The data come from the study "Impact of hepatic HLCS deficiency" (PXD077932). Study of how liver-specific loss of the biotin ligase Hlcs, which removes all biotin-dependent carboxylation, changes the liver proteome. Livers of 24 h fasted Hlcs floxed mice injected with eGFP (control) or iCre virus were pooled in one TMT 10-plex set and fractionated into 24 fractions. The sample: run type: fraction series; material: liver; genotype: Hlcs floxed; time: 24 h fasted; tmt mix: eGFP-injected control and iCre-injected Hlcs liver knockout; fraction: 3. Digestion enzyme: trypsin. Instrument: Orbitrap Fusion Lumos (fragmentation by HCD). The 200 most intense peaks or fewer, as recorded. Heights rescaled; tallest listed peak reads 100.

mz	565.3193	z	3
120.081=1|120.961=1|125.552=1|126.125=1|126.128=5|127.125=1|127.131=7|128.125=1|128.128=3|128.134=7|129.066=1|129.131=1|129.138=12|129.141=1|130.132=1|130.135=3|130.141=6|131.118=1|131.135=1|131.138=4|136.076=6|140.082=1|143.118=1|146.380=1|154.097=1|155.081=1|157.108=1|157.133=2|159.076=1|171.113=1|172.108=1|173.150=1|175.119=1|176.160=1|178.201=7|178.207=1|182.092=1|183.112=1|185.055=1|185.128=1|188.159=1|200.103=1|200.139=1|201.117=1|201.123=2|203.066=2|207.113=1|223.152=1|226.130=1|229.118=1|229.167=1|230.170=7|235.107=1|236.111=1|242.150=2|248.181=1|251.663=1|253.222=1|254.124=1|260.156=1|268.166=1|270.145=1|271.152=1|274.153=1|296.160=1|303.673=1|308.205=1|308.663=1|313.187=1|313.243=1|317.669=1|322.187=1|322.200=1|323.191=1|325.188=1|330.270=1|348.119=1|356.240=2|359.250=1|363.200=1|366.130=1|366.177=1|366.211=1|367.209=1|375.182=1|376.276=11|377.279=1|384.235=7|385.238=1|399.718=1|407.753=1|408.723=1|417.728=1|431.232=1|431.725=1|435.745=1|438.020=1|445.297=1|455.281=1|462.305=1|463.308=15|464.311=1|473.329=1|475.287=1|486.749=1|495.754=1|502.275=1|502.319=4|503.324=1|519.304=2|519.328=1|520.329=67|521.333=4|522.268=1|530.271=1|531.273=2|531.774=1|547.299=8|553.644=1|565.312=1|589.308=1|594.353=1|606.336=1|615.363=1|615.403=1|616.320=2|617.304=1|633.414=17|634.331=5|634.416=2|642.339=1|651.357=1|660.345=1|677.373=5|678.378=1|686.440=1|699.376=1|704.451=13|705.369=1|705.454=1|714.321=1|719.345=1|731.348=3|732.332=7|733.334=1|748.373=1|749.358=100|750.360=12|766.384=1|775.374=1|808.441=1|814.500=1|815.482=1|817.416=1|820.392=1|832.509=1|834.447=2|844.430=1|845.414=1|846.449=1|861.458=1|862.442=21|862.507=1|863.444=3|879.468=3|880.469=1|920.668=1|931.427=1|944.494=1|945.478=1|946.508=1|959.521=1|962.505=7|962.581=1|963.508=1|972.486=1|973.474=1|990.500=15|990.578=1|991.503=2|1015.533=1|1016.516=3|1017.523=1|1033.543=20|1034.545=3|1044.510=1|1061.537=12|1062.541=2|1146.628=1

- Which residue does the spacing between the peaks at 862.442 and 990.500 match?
  The gap equals 128.058 and corresponds to glutamine (Q), which has a residue mass of 128.059.

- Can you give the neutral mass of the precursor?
  (m/z − 1.00728) × 3 = 1692.936 Da.

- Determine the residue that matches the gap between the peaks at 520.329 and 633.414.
  The spacing of 113.085 matches leucine or isoleucine (L/I), whose residue mass is 113.084.

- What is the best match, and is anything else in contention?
  RNLYSDLQALGSK[+229.1629]
Confidence: 0.99

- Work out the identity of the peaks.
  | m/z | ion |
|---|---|
| 126.125 | reporter |
| 126.128 | reporter |
| 127.125 | reporter |
| 127.131 | reporter |
| 128.125 | reporter |
| 128.128 | reporter |
| 128.134 | reporter |
| 129.131 | reporter |
| 129.138 | reporter |
| 129.141 | reporter |
| 130.132 | reporter |
| 130.135 | reporter |
| 130.141 | reporter |
| 131.135 | reporter |
| 131.138 | reporter |
| 136.076 | imm. Y |
| 143.118 | LG-CO internal |
| 157.133 | AL-CO internal |
| 171.113 | LG internal |
| 172.108 | QA-CO internal |
| 185.055 | SD-H2O internal |
| 185.128 | AL internal |
| 200.103 | QA internal |
| 201.123 | DL-CO internal |
| 203.066 | SD internal |
| 223.152 | y2-H2O^2 |
| 229.118 | DL internal |
| 230.170 | cleaved tag |
| 242.150 | LQ internal |
| 251.663 | y3-H2O^2 |
| 254.124 | b2-NH3 |
| 271.152 | b2 |
| 274.153 | b4^2 |
| 308.205 | y4-H2O^2 |
| 308.663 | b5-H2O^2 |
| 313.187 | LQA internal |
| 317.669 | b5^2 |
| 348.119 | YSD-H2O internal |
| 356.240 | a3 |
| 359.250 | y1-NH3 |
| 366.130 | YSD internal |
| 366.177 | b6-H2O^2 |
| 367.209 | b3-NH3 |
| 375.182 | b6^2 |
| 376.276 | y1 |
| 377.279 | y1 isotope |
| 384.235 | b3 |
| 385.238 | b3 isotope |
| 407.753 | y6-H2O^2 |
| 431.725 | b7^2 |
| 445.297 | y2-H2O |
| 463.308 | y2 |
| 464.311 | y2 isotope |
| 486.749 | b8-H2O^2 |
| 495.754 | b8^2 |
| 502.319 | y3-H2O |
| 503.324 | y3-H2O isotope |
| 519.304 | a4 |
| 520.329 | y3 |
| 521.333 | y3 isotope |
| 522.268 | b9-H2O^2 |
| 530.271 | b4-NH3 |
| 531.273 | b9^2 |
| 531.774 | b9^2 isotope |
| 547.299 | b4 |
| 606.336 | a5 |
| 615.403 | y4-H2O |
| 616.320 | b11^2 |
| 617.304 | b5-NH3 |
| 633.414 | y4 |
| 634.331 | b5 |
| 634.416 | y4 isotope |
| 686.440 | y5-H2O |
| 704.451 | y5 |
| 705.454 | y5 isotope |
| 731.348 | b6-H2O |
| 732.332 | b6-NH3 |
| 733.334 | b6-NH3 isotope |
| 749.358 | b6 |
| 750.360 | b6 isotope |
| 814.500 | y6-H2O |
| 815.482 | y6-NH3 |
| 832.509 | y6 |
| 834.447 | a7 |
| 844.430 | b7-H2O |
| 845.414 | b7-NH3 |
| 862.442 | b7 |
| 863.444 | b7 isotope |
| 962.505 | a8 |
| 963.508 | a8 isotope |
| 972.486 | b8-H2O |
| 973.474 | b8-NH3 |
| 990.500 | b8 |
| 991.503 | b8 isotope |
| 1033.543 | a9 |
| 1034.545 | a9 isotope |
| 1044.510 | b9-NH3 |
| 1061.537 | b9 |
| 1062.541 | b9 isotope |

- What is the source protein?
  All-trans-retinol 13,14-reductase (Retsat, Q64FW2), residues 589 to 601.

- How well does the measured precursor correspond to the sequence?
  Using the theoretical m/z of 565.3193, one obtains an error of -0.1 ppm.

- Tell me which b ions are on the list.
  b2, b3, b4, b5, b6, b7, b8, b9 and b11.

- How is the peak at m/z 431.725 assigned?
  The signal at m/z 431.725 corresponds to b7^2, namely the first 7 residues (RNLYSDL), charge 2+.